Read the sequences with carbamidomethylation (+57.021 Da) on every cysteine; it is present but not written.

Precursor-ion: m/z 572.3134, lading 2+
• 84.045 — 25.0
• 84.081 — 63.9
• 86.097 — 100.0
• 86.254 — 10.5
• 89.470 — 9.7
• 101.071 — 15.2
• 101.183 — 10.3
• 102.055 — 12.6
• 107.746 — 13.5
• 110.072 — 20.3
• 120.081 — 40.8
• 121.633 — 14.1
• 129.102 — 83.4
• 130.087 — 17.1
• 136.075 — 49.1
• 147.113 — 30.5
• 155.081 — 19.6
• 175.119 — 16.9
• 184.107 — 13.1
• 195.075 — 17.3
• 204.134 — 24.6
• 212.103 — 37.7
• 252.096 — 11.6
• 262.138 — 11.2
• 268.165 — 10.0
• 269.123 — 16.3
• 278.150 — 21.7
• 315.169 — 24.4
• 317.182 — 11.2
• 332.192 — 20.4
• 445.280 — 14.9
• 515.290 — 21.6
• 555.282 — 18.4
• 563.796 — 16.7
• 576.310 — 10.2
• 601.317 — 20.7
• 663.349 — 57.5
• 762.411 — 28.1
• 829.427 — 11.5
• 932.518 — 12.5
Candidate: NPGLVSMIQGK
Match probability: 99%
Modifications: none | Elemental formula: C49H86N14O15S | Monoisotopic mass: 1142.6118 Da | Intensity explained: 70% | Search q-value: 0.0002
Annotation:
84.05,immonium Q-NH3
84.08,immonium K-NH3
86.10,immonium L/I
101.07,immonium Q
129.10,y1-H2O
130.09,y1-NH3
147.11,y1
155.08,PG internal
184.11,a2
195.08,b2-NH3
204.13,y2
212.10,b2
252.10,b3-NH3
268.17,PGL internal
269.12,b3
315.17,y3-NH3
332.19,y3
445.28,y4
515.29,y10++
563.80,precursor-NH3++
576.31,y5
663.35,y6
762.41,y7
932.52,y9

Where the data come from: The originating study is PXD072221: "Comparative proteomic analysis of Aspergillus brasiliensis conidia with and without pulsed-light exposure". Sample: Aspergillus brasiliensis CBS 101740. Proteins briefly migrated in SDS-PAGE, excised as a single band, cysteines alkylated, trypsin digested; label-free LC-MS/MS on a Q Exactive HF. Sample conditions: strain: CBS 101740; material: conidia; treatment: pulsed light; dose: 1.24 J/cm2. The protein sample was treated with trypsin for digestion. The measurements were made on Q Exactive HF.